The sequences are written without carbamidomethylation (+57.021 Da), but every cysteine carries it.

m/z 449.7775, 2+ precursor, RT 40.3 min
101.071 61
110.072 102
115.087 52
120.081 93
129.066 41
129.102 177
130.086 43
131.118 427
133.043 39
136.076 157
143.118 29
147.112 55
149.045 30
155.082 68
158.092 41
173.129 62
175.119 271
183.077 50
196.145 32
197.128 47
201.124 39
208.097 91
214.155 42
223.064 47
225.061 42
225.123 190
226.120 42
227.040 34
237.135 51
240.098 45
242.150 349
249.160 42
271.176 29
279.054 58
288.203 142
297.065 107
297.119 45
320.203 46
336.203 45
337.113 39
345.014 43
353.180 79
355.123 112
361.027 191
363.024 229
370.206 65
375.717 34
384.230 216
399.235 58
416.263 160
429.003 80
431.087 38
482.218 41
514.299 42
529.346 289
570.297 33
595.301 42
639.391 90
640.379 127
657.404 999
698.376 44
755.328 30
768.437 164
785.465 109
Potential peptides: {"LQQLQLR": "very likely, 90%"}
PTMs: none | Chemical formula: C39H71N13O11 | Theoretical neutral mass: 897.5396 Da | Precursor mass error: +0.9 ppm | Matched intensity: 47% | Protein match: Complement factor D (MPP2, A0ABI8A755) | Measured neutral mass: 897.540 Da
Peaks accounted for:
175.119 → y1
288.203 → y2
416.263 → y3
529.346 → y4
657.404 → y5
785.465 → y6
242.150 → b2
370.206 → b3
158.092 → y1-NH3
271.176 → y2-NH3
399.235 → y3-NH3
640.379 → y5-NH3
768.437 → y6-NH3
225.123 → b2-NH3
353.180 → b3-NH3
214.155 → a2
101.071 → immonium Q

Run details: In terms of species, the sample is from Felis catus. Recorded for this sample: strain: domestic short hair; material: kidney; health: AA amyloidosis with renal failure; setting: animal shelter. enzyme=trypsin. Acquisition details: instrument Q Exactive, fragmentation HCD.